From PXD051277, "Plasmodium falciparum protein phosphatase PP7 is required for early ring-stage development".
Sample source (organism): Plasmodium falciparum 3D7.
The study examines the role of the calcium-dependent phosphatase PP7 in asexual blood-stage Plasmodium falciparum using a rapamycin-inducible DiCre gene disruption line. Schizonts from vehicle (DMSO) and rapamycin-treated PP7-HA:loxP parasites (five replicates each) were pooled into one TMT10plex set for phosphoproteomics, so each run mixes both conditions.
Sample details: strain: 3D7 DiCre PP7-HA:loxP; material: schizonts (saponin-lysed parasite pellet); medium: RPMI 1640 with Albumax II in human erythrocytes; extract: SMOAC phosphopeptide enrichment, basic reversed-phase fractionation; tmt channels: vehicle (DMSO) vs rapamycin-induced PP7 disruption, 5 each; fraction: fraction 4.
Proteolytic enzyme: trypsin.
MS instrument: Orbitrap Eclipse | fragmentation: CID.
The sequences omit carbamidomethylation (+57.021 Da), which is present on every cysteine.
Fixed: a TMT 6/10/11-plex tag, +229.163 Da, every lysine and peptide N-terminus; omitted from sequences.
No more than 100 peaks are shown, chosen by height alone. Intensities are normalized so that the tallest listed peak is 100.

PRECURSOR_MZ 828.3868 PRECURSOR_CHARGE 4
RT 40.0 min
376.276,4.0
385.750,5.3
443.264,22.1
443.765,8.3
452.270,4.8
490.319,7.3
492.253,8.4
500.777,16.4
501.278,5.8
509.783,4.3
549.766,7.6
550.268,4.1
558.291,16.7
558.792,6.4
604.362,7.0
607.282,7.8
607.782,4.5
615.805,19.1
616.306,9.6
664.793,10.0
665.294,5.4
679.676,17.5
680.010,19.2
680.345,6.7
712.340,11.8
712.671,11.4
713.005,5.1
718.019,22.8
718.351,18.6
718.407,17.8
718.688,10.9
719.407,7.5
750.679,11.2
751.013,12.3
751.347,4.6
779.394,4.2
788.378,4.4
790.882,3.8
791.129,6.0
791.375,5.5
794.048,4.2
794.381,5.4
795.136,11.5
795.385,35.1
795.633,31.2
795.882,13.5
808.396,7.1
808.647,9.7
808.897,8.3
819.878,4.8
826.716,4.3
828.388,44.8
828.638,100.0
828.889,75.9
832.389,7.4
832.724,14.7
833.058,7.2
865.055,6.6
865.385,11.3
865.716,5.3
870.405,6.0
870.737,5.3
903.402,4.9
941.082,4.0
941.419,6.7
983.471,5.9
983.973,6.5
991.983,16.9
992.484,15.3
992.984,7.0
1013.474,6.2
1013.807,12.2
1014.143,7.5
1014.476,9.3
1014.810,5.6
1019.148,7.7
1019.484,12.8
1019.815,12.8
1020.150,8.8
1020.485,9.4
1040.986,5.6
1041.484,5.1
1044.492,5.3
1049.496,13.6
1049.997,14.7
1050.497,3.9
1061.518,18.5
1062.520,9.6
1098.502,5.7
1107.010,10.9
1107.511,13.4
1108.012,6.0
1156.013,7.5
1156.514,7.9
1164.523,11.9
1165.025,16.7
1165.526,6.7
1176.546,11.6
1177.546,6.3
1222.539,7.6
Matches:
- NKS[Phospho]DDDDNYKGDDNNDNNNK (0.99)
Mods: phosphorylation on S3
Molecular formula: C120[13C]16H213N34[15N]4O55P
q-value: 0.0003
Taxon: Plasmodium falciparum
Observed mass: 3309.518 Da
Residues whose order the peaks leave open: N1-D4, N8-D12
Explained peaks: y1 at 376.276, y2 at 490.319, y3 at 604.362, y4 at 718.407, y7 at 1061.518, y8 at 1176.546, y13^2 at 991.983, y14^2 at 1049.496, y15^2 at 1107.010, y16^2 at 1164.523, b4^2 at 492.253, b5^2 at 549.766, b6^2 at 607.282, b7^2 at 664.793, b12^3 at 712.340, b13^3 at 750.679, b15^3 at 826.716, b16^3 at 865.055, b18^3 at 941.082, y7-17 at 1044.492, y13-17^2 at 983.471, y14-17^2 at 1040.986, y15-17^2 at 1098.502, y16-17^2 at 1156.013, b3-98^2 at 385.750, b4-98^2 at 443.264, b5-98^2 at 500.777, b6-98^2 at 558.291, b7-98^2 at 615.805, p^4 at 828.388, b4-98^2 isotope at 443.765, b5-98^2 isotope at 501.278, b5^2 isotope at 550.268, b6-98^2 isotope at 558.792, b6^2 isotope at 607.782, b7-98^2 isotope at 616.306, b7^2 isotope at 665.294, b12^3 isotope at 712.671, b12^3 2nd isotope at 713.005, y4 isotope at 719.407, b13^3 isotope at 751.013, b13^3 2nd isotope at 751.347, p^4 isotope at 828.638, p^4 2nd isotope at 828.889, b16^3 isotope at 865.385, b16^3 2nd isotope at 865.716, b18^3 isotope at 941.419, y13-17^2 isotope at 983.973, y13^2 isotope at 992.484, y13^2 2nd isotope at 992.984, y14-17^2 isotope at 1041.484, y14^2 isotope at 1049.997, y14^2 2nd isotope at 1050.497, y7 isotope at 1062.520, y15^2 isotope at 1107.511, y15^2 2nd isotope at 1108.012, y16-17^2 isotope at 1156.514, y16^2 isotope at 1165.025, y16^2 2nd isotope at 1165.526, y8 isotope at 1177.546